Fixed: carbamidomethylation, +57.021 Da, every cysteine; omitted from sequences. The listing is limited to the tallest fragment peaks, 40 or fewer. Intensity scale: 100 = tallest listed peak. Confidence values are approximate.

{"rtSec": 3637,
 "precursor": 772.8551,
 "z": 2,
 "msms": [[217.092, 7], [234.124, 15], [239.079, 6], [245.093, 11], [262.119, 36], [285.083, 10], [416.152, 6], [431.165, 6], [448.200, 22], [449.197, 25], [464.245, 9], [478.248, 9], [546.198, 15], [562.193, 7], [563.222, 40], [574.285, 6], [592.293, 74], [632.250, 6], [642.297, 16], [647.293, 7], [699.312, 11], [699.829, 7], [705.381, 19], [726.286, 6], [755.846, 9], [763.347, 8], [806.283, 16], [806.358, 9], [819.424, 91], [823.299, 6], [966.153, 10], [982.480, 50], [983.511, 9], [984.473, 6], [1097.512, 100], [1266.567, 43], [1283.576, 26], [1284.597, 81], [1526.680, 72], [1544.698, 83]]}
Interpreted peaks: 478.248: y4 | 592.293: y5 | 705.381: y6 | 819.424: y7 | 982.480: y8 | 1097.512: y9 | 1283.576: y10 | 642.297: y10²⁺ | 699.312: y11²⁺ | 262.119: b2 | 448.200: b3 | 563.222: b4 | 726.286: b5 | 574.285: y5-H2O | 1266.567: y10-NH3 | 245.093: b2-NH3 | 431.165: b3-NH3 | 546.198: b4-NH3 | 823.299: b6-NH3 | 234.124: a2 | 1544.698: p | 416.152: int(NWD)
Candidate: FNWDYNINETTK
Confidence in the match: 0.99
Close rivals: none close
Modified residues: none
Formula: C70H97N17O23
Intensity explained: 69%
Bond coverage: 8 of 11
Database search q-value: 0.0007
Observed mass: 1543.696 Da
Peptide ends: one end was not made by the enzyme
Residues the ladder does not order: E9-K12

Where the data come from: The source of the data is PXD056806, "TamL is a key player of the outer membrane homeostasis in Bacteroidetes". Species of origin: Flavobacterium johnsoniae. Experimental condition: medium: CYE medium. The enzyme used for digestion was trypsin. What were the spectra measured on? timsTOF Pro.